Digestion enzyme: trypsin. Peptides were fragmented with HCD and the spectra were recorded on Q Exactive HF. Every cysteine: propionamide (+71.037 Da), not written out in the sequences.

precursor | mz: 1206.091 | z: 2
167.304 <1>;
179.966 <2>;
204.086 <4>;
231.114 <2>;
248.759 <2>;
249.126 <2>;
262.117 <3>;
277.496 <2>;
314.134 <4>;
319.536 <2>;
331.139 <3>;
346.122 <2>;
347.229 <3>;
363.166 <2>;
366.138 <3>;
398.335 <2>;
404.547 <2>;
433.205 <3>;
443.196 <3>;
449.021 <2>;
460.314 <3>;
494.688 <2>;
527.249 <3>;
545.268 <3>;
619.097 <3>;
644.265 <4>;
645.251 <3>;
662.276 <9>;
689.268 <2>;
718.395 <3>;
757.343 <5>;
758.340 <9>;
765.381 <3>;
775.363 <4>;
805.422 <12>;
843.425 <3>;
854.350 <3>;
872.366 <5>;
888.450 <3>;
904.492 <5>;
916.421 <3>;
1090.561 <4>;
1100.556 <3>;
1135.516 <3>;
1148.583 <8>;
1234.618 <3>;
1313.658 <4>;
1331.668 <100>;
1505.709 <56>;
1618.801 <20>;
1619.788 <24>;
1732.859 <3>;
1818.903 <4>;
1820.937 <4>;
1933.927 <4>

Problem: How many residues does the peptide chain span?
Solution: A total of 22 residues.

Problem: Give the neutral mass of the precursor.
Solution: 2410.167 Da [(m/z − 1.00728) × 2].

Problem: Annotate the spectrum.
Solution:
  347.229 y3
  460.314 y4
  718.395 y6
  805.422 y7
  904.492 y8
  1090.561 y10
  1234.618 y12
  1331.668 y13
  1505.709 y14
  1618.801 y15
  1818.903 y17
  1313.658 y13-H2O
  314.134 b3-H2O
  662.276 b6-H2O
  775.363 b7-H2O
  888.450 b8-H2O
  262.117 int FN
  346.122 int SEE
  363.166 int TFN
  527.249 int PSGGEV

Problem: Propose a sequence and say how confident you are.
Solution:
1. ETTFNSLLCPSGGEVSEELSLK [very high, 99%]